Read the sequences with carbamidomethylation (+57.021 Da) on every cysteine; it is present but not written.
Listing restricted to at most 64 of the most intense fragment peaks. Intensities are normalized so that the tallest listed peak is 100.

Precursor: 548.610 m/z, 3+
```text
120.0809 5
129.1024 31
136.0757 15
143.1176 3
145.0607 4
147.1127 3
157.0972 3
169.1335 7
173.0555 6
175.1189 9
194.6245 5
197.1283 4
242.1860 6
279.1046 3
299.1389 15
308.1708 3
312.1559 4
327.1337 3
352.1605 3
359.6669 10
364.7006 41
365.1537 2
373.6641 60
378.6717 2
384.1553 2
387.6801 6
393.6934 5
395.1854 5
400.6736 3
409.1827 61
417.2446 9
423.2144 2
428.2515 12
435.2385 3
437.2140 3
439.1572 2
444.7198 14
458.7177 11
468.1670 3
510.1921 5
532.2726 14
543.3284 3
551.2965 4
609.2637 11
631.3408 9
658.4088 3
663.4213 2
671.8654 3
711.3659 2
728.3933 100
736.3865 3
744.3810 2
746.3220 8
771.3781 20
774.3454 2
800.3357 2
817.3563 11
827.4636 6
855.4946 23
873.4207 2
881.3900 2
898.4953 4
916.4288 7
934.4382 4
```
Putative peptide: (carb)-EEHAVHAVPVDLER
Chance of being right: 99%
Calculated monoisotopic mass: 1642.8063 Da
Bonds covered: 12 of 13
Protein: Prickle planar cell polarity protein 3 (PRICKLE3, O43900)
Species: Homo sapiens
Precursor neutral mass: 1642.808 Da
Order not shown by the fragments: L12-E13
Ion assignments: 728.39 is y6 | 409.18 is b7^2 | 373.66 is b6^2 | 364.70 is y6^2 | 532.27 is y4 | 817.36 is b7 | 458.72 is b8^2 | 609.26 is b5 | 417.24 is y3 | 175.12 is y1 | 631.34 is y5 | 746.32 is b6 | 169.13 is int. VP-CO | 916.43 is b8 | 827.46 is y7 | 173.06 is b1 | 510.19 is b4 | 898.50 is y8 | 197.13 is int. VP | 145.06 is a1 | 312.16 is int. PVD | 437.21 is int. EHAV | 671.87 is y12^2 | 308.17 is int. HAV | 736.39 is y13^2 | 711.37 is y6-NH3 | 439.16 is b3

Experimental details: The sample was taken from Homo sapiens. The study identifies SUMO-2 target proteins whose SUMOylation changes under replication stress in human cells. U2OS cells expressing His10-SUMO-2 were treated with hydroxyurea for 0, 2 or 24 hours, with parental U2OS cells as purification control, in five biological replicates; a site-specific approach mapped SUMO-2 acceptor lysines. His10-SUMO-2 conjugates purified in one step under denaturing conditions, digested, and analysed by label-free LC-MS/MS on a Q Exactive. Sample details: strain: U2OS; extract: His10-SUMO-2 conjugate purification (denaturing). Protein cleavage by trypsin. Fragmentation used: HCD.